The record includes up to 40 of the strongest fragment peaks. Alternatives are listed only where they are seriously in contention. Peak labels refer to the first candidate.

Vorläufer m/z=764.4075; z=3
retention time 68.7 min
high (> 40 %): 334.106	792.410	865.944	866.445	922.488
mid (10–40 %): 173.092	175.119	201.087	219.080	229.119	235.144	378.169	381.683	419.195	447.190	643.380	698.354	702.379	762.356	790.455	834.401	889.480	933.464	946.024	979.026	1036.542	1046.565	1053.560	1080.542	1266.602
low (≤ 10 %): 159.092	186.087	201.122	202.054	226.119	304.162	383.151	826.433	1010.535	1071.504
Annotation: 643.380 = y6+, 790.455 = y7+, 889.480 = y15++, 946.024 = y16++, 201.087 = b2+, 173.092 = a2+
Candidate: EAAELNQELFDKLFGPDKVK, 0.90
Mods: none
Calculated mass: 2290.1845 Da
Matched intensity: 13%
Cleavages seen: 5 of 19
Precursor neutral mass: 2290.201 Da
Residues the ladder does not order: E1-A2, A3-E4, N6-L13, G15-K20

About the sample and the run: The biological material was derived from Maribacter sp. MAR_2009_72. Conditions of this sample: strain: MAR_2009_72 (DSM 29384); material: cells; medium: HaHa_100V with 0.3 g/L casamino acids; treatment: galactose; dose: 2 g/L; time: harvest at OD600 0.25. Digested with trypsin. The instrument was Q Exactive HF, and the fragmentation method was HCD.